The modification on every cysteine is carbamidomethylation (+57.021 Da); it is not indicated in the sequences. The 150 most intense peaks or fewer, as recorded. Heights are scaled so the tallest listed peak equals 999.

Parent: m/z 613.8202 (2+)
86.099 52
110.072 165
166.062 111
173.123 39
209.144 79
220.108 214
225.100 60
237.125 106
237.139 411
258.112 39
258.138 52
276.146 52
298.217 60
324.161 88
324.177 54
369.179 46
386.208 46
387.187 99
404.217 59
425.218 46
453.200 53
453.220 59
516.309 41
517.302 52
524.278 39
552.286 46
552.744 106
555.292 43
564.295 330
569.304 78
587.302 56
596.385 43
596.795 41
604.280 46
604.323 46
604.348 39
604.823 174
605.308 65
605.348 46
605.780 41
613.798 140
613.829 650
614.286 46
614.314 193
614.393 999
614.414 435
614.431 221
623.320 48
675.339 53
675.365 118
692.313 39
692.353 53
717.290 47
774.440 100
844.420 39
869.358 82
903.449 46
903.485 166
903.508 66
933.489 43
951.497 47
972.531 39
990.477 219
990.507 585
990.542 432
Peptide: VHSEVASLQEK [0.99]
Error: -3.6 ppm; Backbone bonds with an ion: 9 of 10; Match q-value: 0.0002; Measured neutral mass: 1225.626 Da; Residues the ladder does not order: E10-K11
Marked peaks:
ion	m/z
Imm-L/I	86.10
Imm-H	110.07
a2	209.14
HS internal	225.10
b2	237.14
QE internal	258.11
b3	324.16
y3-H2O	386.21
y3-NH3	387.19
y3	404.22
a4	425.22
b4	453.22
y4	517.30
b5	552.29
y10-H2O(2+)	555.29
y10(2+)	564.30
y5-NH3	587.30
y5	604.32
p-H2O(2+)	604.82
p-NH3(2+)	605.31
p(2+)	613.83
b6	623.32
y6	675.37
b7-H2O	692.35
y7	774.44
y8	903.49
b9-H2O	933.49
b9	951.50
y9	990.51

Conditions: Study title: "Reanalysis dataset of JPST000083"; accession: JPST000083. Species sampled: Homo sapiens. Conditions of this sample: strain: 414C2 induced pluripotent stem cell line; material: cells. Protein digestion was performed with trypsin. Mass spectrometer used: TripleTOF 5600.